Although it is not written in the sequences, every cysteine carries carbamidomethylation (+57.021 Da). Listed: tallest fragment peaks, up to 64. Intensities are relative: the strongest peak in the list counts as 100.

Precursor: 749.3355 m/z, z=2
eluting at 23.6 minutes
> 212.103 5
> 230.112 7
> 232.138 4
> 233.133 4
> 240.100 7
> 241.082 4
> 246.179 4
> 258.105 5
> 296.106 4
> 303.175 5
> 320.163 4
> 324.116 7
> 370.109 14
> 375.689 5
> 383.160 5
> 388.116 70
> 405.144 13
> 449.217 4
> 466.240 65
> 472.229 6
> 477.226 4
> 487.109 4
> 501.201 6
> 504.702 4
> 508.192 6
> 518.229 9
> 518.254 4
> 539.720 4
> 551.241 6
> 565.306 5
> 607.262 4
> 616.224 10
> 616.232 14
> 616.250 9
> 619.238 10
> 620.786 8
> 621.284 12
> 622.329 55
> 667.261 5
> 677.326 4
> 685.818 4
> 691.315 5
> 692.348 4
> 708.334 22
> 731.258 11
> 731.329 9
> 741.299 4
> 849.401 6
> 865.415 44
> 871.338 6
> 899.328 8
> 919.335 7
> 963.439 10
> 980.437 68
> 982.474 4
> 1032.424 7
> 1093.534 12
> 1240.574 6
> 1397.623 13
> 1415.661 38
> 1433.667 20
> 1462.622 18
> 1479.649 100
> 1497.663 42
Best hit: QEM[Oxidation]LDDQGVYAGR
Match confidence: 99%
PTMs: oxidation on M3
Molecular formula: C61H96N18O24S
Theoretical neutral mass: 1496.6566 Da
Precursor mass error: -0.1 ppm
From protein: Enolase (eno, B8GW68)
Taxon: Caulobacter vibrioides
Termini: one end was not made by the enzyme
Residues whose order the peaks leave open: Q1-E2, D6-Q7, G12-R13
Ions assigned:
b_3-NH3 388.116
y_9 980.437
y_4 466.240
y_6 622.329
y_8 865.415
prec 1497.663
b_5-NH3 616.232
b_3 405.144
y_11++ M+1 621.284
y_10 1093.534
b_6-NH3 731.258
b_4 518.229
y_11++ 620.786
a_2 230.112
b_2-H2O 240.100
b_9 1032.424
b_4-NH3 501.201
y_11 1240.574
y_3 303.175
b_2 258.105
y_5 565.306
b_2-NH3 241.082
y_4-NH3 449.217
y_2 232.138

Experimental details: Sample origin: Caulobacter vibrioides NA1000. Recorded for this sample: strain: NA1000; material: whole cells. Digestion enzyme: trypsin. Spectra from timsTOF Pro.